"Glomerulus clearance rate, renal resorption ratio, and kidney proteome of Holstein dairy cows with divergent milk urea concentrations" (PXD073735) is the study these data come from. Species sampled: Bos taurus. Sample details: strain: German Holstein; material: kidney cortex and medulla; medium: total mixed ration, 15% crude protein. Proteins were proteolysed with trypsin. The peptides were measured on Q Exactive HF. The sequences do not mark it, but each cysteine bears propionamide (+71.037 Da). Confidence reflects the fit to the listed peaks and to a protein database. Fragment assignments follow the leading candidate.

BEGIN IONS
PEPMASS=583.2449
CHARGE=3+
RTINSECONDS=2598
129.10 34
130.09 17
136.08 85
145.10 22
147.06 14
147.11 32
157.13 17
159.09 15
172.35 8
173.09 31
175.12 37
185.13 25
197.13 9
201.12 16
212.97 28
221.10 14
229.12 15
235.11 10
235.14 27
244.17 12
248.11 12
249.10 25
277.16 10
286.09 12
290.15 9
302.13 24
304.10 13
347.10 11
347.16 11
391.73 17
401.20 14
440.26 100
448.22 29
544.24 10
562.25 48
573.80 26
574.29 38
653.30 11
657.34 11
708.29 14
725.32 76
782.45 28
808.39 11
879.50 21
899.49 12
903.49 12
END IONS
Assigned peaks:
y1 +R 175.12
y2 +D 290.15
y3 +G 347.16
y4 +T 448.22
y5 +N 562.25
y6 +Y 725.32
b2 +TA 173.09
b3 +E 302.13
b4 +V 401.20
y5-H2O 544.24
y6-NH3 708.29
a2 145.10
int. CGD 347.10
Imm-Y 136.08
Peptide candidates:
1) TAEVECGDFYNTGDR (almost certain, 99%)
Modifications: only the fixed ones
Calculated mass: 1746.7155 Da
Intensity explained: 39%
Backbone bonds with an ion: 9 of 14
Protein's organism: Bos taurus
Stretches of unproven order: T1-A2, E5-F9